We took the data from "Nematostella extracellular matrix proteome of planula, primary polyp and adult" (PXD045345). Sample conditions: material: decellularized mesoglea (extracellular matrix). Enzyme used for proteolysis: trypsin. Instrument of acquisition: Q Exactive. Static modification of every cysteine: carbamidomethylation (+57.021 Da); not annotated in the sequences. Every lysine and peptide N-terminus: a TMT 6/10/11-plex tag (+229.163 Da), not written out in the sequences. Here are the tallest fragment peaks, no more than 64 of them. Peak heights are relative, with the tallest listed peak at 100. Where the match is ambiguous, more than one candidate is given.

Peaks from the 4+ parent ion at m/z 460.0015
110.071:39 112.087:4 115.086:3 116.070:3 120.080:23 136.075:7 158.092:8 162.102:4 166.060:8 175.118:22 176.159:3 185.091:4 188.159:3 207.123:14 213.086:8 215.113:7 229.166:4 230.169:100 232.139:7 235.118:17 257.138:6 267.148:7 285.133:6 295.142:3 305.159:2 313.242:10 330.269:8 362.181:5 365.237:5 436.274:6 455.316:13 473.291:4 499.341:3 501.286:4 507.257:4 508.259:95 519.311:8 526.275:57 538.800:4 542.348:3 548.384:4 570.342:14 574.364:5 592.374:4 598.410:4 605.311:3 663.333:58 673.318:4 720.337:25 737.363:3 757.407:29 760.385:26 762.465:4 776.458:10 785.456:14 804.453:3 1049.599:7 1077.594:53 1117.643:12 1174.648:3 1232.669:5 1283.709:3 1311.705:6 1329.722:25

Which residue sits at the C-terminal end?
Arginine, i.e. R.

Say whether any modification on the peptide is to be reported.
Nope.

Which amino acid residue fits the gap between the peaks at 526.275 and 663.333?
The residue matching the gap of 137.058 is histidine (H), residue mass 137.059.

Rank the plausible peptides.
YDPDKPHFFGR (0.99)

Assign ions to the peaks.
tag ion	230.169
b2	508.259
y5	663.333
y4	526.275
b5	1077.594
H immonium	110.071
y6	760.385
b4	720.337
y9	1329.722
F immonium	120.080
y1	175.118
int PH	235.118
int PDK	570.342
int PH-CO	207.123
int KP	455.316
y7	1117.643
y1-NH3	158.092
int DP	213.086
a5	1049.599
y2	232.139
int FF-CO	267.148
y2-NH3	215.113
Y immonium	136.075
int HF	285.133
b7	1311.705
int HF-CO	257.138
a1	365.237
y8	1232.669
y3-NH3	362.181
int DP-CO	185.091
int KPH	592.374
R-NH3 immonium	112.087
int DK	473.291
int PDKPH	804.453
b6	1174.648
a7	1283.709
int FF	295.142
b3	605.311

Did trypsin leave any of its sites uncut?
Missed sites: 0.

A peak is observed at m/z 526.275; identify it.
You are looking at y4 at m/z 526.275, which corresponds to the last 4 residues (FFGR), charge 1+.

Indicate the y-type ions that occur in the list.
y1, y2, y4, y5, y6, y7, y8 and y9.

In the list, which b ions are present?
b2, b3, b4, b5, b6 and b7.